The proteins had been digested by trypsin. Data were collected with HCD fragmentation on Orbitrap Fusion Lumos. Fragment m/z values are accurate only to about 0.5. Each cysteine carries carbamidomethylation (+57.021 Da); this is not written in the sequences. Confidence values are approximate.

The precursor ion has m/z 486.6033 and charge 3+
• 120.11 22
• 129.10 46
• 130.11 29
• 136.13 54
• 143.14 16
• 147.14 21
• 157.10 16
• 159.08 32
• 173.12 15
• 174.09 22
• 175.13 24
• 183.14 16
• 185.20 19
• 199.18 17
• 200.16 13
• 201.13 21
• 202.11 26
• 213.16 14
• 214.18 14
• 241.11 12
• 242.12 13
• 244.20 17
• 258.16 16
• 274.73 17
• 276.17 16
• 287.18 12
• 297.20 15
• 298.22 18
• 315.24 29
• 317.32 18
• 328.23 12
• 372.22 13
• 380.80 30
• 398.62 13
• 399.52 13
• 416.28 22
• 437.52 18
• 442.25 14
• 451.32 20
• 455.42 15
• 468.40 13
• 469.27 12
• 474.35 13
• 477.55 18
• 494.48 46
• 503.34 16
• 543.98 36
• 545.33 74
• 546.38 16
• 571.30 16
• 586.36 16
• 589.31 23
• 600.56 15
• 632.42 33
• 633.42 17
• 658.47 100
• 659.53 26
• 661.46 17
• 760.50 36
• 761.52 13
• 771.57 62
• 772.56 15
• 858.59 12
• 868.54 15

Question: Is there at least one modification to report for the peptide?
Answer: No modifications to list.

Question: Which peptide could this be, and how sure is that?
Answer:
  EEIVNLKEQLSR (99%)

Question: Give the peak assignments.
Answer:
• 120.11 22 [n/a]
• 129.10 46 [n/a]
• 130.11 29 [n/a]
• 136.13 54 [n/a]
• 143.14 16 [n/a]
• 147.14 21 [n/a]
• 157.10 16 [n/a]
• 159.08 32 [n/a]
• 173.12 15 [n/a]
• 174.09 22 [n/a]
• 175.13 24 [y1]
• 183.14 16 [n/a]
• 185.20 19 [n/a]
• 199.18 17 [n/a]
• 200.16 13 [n/a]
• 201.13 21 [n/a]
• 202.11 26 [n/a]
• 213.16 14 [n/a]
• 214.18 14 [n/a]
• 241.11 12 [b2-H2O]
• 242.12 13 [n/a]
• 244.20 17 [y2-H2O]
• 258.16 16 [n/a]
• 274.73 17 [n/a]
• 276.17 16 [n/a]
• 287.18 12 [n/a]
• 297.20 15 [n/a]
• 298.22 18 [n/a]
• 315.24 29 [n/a]
• 317.32 18 [n/a]
• 328.23 12 [n/a]
• 372.22 13 [b3]
• 380.80 30 [y6++]
• 398.62 13 [n/a]
• 399.52 13 [n/a]
• 416.28 22 [n/a]
• 437.52 18 [y7++]
• 442.25 14 [n/a]
• 451.32 20 [n/a]
• 455.42 15 [n/a]
• 468.40 13 [n/a]
• 469.27 12 [n/a]
• 474.35 13 [n/a]
• 477.55 18 [n/a]
• 494.48 46 [y8++]
• 503.34 16 [y4]
• 543.98 36 [y9++]
• 545.33 74 [n/a]
• 546.38 16 [n/a]
• 571.30 16 [n/a]
• 586.36 16 [n/a]
• 589.31 23 [n/a]
• 600.56 15 [y10++]
• 632.42 33 [y5]
• 633.42 17 [y5 iso1]
• 658.47 100 [n/a]
• 659.53 26 [n/a]
• 661.46 17 [n/a]
• 760.50 36 [y6]
• 761.52 13 [y6 iso1]
• 771.57 62 [n/a]
• 772.56 15 [n/a]
• 858.59 12 [n/a]
• 868.54 15 [n/a]

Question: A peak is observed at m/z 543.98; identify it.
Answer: m/z 543.98 is identified as y9++, representing the last 9 residues (VNLKEQLSR), charge 2+.

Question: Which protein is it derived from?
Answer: Rootletin-like coiled-coil domain-containing protein (A0A913X998), residues 721 to 732.